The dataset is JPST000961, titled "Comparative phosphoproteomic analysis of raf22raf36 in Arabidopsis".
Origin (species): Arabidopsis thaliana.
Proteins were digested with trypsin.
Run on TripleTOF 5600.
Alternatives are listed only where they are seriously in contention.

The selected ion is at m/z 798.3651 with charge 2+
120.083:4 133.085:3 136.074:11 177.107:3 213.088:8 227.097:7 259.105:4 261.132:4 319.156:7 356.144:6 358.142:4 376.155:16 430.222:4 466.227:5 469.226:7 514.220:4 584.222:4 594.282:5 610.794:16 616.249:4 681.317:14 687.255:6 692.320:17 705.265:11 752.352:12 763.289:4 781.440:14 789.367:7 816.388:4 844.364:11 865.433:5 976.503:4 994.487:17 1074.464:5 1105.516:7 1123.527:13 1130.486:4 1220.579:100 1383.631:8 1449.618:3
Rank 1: DPYPEEIASQFGDK
Match probability: 0.99
Molecular formula: C71H102N16O26
Calculated monoisotopic mass: 1594.7151 Da
Precursor error: +0.3 ppm
Backbone bonds with an ion: 11 of 13
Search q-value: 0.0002
Stretches of unproven order: D1-P2, G12-D13
Interpreted peaks:
* 319.16 = y3
* 466.23 = y4
* 594.28 = y5
* 681.32 = y6
* 752.35 = y7
* 865.43 = y8
* 994.49 = y9
* 1123.53 = y10
* 1220.58 = y11
* 610.79 = y11++
* 1383.63 = y12
* 692.32 = y12++
* 213.09 = b2
* 376.16 = b3
* 844.36 = b7
* 1130.49 = b10
* 1449.62 = b13
* 1105.52 = y10-H2O
* 358.14 = b3-H2O
* 584.22 = b5-H2O
* 789.37 = parent-H2O++
* 356.14 = internal PEE
* 469.23 = internal PEEI
* 120.08 = imm(F)
* 136.07 = imm(Y)